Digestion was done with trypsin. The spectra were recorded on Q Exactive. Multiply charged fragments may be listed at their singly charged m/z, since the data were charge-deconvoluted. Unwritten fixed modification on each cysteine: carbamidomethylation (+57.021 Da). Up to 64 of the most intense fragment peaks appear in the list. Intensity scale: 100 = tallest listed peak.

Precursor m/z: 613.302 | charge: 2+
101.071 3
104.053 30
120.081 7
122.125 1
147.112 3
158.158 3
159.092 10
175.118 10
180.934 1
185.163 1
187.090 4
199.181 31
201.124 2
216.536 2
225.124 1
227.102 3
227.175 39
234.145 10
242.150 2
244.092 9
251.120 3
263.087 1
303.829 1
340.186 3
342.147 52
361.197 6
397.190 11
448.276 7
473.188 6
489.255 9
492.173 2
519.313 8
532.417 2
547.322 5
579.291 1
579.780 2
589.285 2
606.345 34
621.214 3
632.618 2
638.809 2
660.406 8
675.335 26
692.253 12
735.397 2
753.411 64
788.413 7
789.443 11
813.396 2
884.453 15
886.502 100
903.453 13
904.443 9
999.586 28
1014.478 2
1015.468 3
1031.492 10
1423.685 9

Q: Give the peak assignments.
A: 147.11 y1 +K, 234.15 y2 +S, 448.28 y4 +TL, 519.31 y5 +A, 606.35 y6 +S, 753.41 y7 +F, 884.45 y8 +M, 342.15 b3 +(-17.03)-QVM, 473.19 b4 +M, 735.40 y7-18, 101.07 Imm-Q, 104.05 Imm-M, 120.08 Imm-F

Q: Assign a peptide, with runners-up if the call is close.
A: (-17.03)-QVMMFSATLSK
Certainty: near certain

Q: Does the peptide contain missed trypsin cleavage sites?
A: No, none.

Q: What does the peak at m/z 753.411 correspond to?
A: m/z 753.411 = y7; the last 7 residues (FSATLSK), charge 1+.

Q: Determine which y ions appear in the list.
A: y1, y2, y4, y5, y6, y7 and y8.